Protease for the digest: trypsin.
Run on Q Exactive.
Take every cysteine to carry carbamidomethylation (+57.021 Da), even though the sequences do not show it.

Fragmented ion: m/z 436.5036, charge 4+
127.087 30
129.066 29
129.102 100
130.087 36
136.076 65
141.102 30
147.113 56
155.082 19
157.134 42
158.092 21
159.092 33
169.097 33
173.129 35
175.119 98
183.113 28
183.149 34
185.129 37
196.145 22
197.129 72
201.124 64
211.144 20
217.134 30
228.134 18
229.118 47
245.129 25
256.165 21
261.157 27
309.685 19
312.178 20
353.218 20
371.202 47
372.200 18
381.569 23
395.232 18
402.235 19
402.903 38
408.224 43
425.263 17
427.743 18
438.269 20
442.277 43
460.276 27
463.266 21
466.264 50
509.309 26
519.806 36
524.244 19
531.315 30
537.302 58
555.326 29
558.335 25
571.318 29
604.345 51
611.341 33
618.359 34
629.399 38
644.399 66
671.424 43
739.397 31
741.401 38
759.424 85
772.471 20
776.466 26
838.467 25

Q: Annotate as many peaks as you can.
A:
y_1: 175.119
y_5: 604.345
y_6: 741.401
y_6++: 371.202
y_7++: 427.743
y_8++: 463.266
y_9++: 519.806
y_10++: 555.326
y_11+++: 402.903
b_4: 395.232
b_5: 466.264
b_6: 537.302
y_1-NH3: 158.092
a_5: 438.269
a_6: 509.309
int(ALA): 256.165
int(APAL): 353.218

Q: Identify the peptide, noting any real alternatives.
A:
#1 PPLSAAPALALHDVSKR (99%)

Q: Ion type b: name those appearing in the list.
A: b4, b5 and b6.

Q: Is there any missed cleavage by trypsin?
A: Uncut after K16; total 1.

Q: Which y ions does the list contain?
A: y1, y5, y6, y7, y8, y9, y10 and y11.

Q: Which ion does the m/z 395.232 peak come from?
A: The peak at m/z 395.232 is assigned to b_4, which represents the first 4 residues (PPLS), charge 1+.